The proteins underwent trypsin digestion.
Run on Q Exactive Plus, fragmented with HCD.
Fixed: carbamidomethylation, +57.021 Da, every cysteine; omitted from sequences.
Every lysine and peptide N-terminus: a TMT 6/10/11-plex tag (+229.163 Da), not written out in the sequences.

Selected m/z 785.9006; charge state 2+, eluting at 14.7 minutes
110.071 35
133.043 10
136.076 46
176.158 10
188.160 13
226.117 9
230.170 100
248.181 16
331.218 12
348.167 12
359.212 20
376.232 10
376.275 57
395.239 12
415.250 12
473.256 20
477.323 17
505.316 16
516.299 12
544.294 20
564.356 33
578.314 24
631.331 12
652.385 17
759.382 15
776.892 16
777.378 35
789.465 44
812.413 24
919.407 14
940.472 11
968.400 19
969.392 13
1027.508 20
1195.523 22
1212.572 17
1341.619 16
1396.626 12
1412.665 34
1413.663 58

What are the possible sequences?
ENASQCFEK - 0.99

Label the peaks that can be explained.
133.043 C(cam) immonium
230.170 tag ion
331.218 a1
359.212 b1
376.275 y1
473.256 b2
505.316 y2
516.299 a3
544.294 b3
631.331 b4
652.385 y3
759.382 b5
776.892 parent-H2O(2+)
777.378 parent-NH3(2+)
812.413 y4
919.407 b6
940.472 y5
1027.508 y6
1195.523 b8
1212.572 y8

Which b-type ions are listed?
b1, b2, b3, b4, b5, b6 and b8.

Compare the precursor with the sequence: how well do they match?
Error +0.2 ppm vs. calculated m/z 785.9004.

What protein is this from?
RNA polymerase-associated protein CTR9 homolog (CTR9, A0A8V0ZFS8), residues 358 to 366.

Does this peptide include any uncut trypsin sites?
Zero.